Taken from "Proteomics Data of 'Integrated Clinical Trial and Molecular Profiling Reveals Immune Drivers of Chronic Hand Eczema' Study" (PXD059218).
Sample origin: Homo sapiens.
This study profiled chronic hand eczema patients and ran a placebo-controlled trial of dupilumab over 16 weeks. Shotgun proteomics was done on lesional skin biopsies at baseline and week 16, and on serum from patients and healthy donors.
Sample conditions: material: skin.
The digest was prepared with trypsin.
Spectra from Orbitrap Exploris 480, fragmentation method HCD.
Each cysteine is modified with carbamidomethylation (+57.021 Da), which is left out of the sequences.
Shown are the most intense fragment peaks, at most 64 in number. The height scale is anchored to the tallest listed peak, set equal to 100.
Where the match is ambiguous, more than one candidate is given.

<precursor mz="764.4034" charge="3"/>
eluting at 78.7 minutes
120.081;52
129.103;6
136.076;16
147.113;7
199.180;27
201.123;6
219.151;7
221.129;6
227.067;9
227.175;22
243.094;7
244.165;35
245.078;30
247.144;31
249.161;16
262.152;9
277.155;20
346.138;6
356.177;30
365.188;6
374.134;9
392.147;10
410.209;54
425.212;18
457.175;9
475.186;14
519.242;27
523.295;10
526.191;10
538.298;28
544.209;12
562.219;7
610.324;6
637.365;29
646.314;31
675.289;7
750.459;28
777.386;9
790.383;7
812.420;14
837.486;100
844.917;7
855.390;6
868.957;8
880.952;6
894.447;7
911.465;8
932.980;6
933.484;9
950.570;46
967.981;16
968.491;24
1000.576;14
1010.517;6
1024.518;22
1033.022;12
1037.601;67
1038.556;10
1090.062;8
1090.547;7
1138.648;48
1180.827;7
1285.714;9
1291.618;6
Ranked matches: {"LLEAQIASGGVVDPVNSVFLPK plus a calcium ion in place of two protons (+37.947 Da), site not determined": "40%"}
Labelled peaks: immonium F 120.081, y1-H2O 129.103, y1 147.113, a2 199.180, b2 227.175, y2 244.165, b5-NH3 538.298, y16 2+ 812.420, y17 2+ 868.957, y18 2+ 932.980, y18 2+ M+1 933.484, y19 2+ 968.491, y9 1000.576, y20-NH3 2+ 1024.518, y20 2+ 1033.022, b12 1138.648, b13 1291.618